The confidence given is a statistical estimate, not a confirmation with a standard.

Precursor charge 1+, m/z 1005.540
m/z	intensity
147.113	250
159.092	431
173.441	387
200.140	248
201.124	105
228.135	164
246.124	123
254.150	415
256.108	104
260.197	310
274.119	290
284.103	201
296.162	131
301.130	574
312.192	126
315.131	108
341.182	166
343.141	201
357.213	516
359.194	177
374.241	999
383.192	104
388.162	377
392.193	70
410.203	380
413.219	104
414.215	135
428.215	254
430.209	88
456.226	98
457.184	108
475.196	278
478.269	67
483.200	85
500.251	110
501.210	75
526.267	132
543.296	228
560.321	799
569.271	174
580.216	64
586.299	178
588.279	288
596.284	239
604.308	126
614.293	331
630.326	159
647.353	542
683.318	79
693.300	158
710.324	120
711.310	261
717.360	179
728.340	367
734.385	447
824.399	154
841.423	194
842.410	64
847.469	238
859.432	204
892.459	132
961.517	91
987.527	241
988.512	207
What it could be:
1. GTLSSWNLK | secure
Mods: none
Matched intensity: 62%
Cleavages seen: 7 of 8
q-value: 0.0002
From protein: Putative inactive carbonic anhydrase 5B-like protein (CA5BP1, Q8WTZ4)
Species: Homo sapiens
Observed mass: 1004.533 Da
Stretches of unproven order: G1-T2
Matched peaks:
147.113	250	y1
159.092	431	imm W
173.441	387	?
200.140	248	internal NL-CO
201.124	105	internal LS
228.135	164	internal NL
246.124	123	internal SW-CO
254.150	415	?
256.108	104	internal SW-H2O
260.197	310	y2
274.119	290	internal SW
284.103	201	?
296.162	131	?
301.130	574	internal WN
312.192	126	?
315.131	108	?
341.182	166	b4-H2O
343.141	201	?
357.213	516	?
359.194	177	b4
374.241	999	y3
383.192	104	?
388.162	377	internal SWN
392.193	70	?
410.203	380	?
413.219	104	?
414.215	135	internal WNL
428.215	254	b5-H2O
430.209	88	?
456.226	98	?
457.184	108	?
475.196	278	internal SSWN
478.269	67	?
483.200	85	?
500.251	110	?
501.210	75	?
526.267	132	?
543.296	228	y4-NH3
560.321	799	y4
569.271	174	?
580.216	64	?
586.299	178	?
588.279	288	?
596.284	239	?
604.308	126	?
614.293	331	b6-H2O
630.326	159	y5-NH3
647.353	542	y5
683.318	79	?
693.300	158	?
710.324	120	?
711.310	261	?
717.360	179	y6-NH3
728.340	367	b7-H2O
734.385	447	y6
824.399	154	?
841.423	194	b8-H2O
842.410	64	b8-NH3
847.469	238	y7
859.432	204	b8
892.459	132	?
961.517	91	?
987.527	241	parent-H2O
988.512	207	parent-NH3

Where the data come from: This sample is of Homo sapiens origin. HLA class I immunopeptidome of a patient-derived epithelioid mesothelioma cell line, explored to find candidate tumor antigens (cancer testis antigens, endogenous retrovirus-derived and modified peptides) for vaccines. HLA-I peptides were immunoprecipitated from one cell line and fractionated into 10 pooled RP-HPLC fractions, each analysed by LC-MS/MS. These peptides were analyzed without prior protease digestion. MS/MS acquired on Orbitrap Fusion.